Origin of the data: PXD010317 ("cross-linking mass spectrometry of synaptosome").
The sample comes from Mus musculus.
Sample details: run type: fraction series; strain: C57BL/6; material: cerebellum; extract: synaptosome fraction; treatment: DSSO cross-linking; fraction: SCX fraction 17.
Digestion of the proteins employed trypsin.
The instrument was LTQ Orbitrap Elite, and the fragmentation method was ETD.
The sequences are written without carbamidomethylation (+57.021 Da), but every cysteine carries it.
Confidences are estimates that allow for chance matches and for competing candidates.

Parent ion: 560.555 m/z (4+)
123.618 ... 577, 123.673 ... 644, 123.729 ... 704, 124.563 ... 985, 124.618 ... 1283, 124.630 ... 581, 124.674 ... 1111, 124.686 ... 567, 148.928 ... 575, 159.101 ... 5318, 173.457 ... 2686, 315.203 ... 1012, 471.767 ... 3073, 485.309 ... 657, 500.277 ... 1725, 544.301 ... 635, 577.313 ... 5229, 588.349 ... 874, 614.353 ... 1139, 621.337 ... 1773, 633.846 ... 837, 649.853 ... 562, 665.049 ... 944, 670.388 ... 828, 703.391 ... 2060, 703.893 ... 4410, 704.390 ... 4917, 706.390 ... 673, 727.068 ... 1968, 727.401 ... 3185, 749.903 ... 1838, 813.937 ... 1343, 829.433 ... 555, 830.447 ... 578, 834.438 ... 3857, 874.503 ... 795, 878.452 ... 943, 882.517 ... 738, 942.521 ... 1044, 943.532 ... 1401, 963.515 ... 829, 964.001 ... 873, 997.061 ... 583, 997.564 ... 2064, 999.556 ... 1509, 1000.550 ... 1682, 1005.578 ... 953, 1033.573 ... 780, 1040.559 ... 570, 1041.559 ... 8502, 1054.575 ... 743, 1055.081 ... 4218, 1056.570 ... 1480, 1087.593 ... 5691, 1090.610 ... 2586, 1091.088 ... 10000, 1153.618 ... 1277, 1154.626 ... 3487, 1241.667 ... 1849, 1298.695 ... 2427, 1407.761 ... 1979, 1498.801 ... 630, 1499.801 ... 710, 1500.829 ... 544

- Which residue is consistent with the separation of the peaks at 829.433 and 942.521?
  The match is leucine or isoleucine (L/I): gap 113.088, residue mass 113.084.

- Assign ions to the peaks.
  z1 159.101
z2 315.203
z8++ 471.767
z4 485.309
z9++ 500.277
c9++ 544.301
z11++ 577.313
z5 614.353
c11++ 621.337
c12++ 649.853
z18+++ 665.049
z19+++ 703.391
z13++ 703.893
z13++ iso1 704.390
c6 706.390
c14++ 749.903
c15++ 813.937
z7 829.433
z7+H 830.447
c7 834.438
c16++ 878.452
z8 942.521
z8+H 943.532
c18++ 963.515
z18++ 997.061
z9 999.556
z9+H 1000.550
c19++ 1041.559
z19++ 1054.575
c9 1087.593
z11 1153.618
z11+H 1154.626
c11 1241.667
c12 1298.695
c14 1498.801
c14 iso1 1499.801

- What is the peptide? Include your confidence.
  DDFVLVQRPGPGLSQEAVRR
Chance of being right: 0.99

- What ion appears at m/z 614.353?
  The annotation at m/z 614.353 is z5, which stands for the last 5 residues (EAVRR), charge 1+.

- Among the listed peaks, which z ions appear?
  z1, z2, z4, z5, z7, z8, z9, z11, z13, z18 and z19.

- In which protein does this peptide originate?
  Coiled-coil and C2 domain-containing protein 1A (Cc2d1a, Q8K1A6), residues 549 to 568.

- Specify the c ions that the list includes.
  c6, c7, c9, c11, c12, c14, c15, c16, c18 and c19.